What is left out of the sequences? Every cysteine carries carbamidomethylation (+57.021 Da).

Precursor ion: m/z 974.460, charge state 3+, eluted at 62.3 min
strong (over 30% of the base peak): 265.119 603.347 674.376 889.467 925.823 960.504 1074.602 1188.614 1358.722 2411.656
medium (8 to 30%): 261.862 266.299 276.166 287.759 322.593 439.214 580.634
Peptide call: EYSKEFDEEDKYAVDIANTAVVETR (0.90)
Chemical formula: C127H193N31O48 | Explained intensity: 64% | Bond coverage: 7 of 24 | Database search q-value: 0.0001 | Taxon: Aspergillus brasiliensis | Precursor neutral mass: 2920.358 Da
Peak identities: 265.12: a(2); 276.17: y(2); 603.35: y(5); 674.38: y(6); 889.47: y(8); 960.50: y(9); 1188.61: y(11); 1358.72: y(13)

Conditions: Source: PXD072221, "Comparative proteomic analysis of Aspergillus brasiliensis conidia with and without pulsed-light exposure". organism=Aspergillus brasiliensis CBS 101740. Peptides were produced with trypsin as the protease. Acquisition was done on Q Exactive HF.